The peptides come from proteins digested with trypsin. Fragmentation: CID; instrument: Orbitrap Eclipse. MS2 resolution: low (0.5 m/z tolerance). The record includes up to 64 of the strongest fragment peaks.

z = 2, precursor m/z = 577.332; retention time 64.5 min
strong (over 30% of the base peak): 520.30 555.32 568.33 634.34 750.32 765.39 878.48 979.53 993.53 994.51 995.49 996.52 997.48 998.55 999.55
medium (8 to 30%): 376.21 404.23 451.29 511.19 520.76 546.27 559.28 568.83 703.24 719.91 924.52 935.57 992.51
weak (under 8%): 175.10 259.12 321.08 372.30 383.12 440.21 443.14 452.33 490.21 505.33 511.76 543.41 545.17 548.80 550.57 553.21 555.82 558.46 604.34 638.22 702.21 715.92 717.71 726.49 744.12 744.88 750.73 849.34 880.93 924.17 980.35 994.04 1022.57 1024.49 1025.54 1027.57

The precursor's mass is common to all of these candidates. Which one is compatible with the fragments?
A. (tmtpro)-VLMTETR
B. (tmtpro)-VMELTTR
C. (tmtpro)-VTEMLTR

C, sequence (tmtpro)-VTEMLTR. Matching the b and y ions to the spectrum gives 5 for A, 6 for B and 9 for C.

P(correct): 0.99
Assigned peaks:
m/z 175.10: y1
m/z 520.30: y4
m/z 750.32: y6
m/z 404.23: b1
m/z 505.33: b2
m/z 634.34: b3
m/z 765.39: b4
m/z 878.48: b5
m/z 979.53: b6
m/z 259.12: y2-NH3
m/z 372.30: y3-NH3
m/z 568.33: parent-H2O²⁺
m/z 980.35: b6 isotope